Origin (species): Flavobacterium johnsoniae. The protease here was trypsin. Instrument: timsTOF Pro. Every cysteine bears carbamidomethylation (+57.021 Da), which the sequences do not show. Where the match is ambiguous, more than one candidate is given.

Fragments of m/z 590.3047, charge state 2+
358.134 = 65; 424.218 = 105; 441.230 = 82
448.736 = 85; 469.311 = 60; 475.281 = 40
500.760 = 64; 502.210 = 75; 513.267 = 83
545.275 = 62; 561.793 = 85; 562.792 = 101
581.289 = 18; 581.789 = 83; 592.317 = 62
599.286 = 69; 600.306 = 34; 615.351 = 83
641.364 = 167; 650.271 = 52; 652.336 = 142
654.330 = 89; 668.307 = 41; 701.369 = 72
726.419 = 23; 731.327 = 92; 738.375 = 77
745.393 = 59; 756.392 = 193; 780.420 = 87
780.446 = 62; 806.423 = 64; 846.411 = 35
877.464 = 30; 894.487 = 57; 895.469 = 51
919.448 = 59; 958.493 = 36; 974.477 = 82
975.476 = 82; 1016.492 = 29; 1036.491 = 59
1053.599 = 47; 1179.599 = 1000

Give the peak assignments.
1179.599: prec | 756.392: b7 | 641.364: b6 | 652.336: y5 | 424.218: y3 | 780.420: y6 | 561.793: y9++ | 581.789: prec-NH3++ | 738.375: b7-H2O | 469.311: int(INKL) | 919.448: b8 | 581.289: prec-H2O++

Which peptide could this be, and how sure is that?
GDINKLDYNK
Probability: 0.99

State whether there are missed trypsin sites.
The enzyme failed to cut after K5, giving a count of 1.

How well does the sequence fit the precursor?
Calculation gives m/z 590.3039, hence an error of +1.4 ppm.

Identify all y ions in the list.
y3, y5, y6 and y9.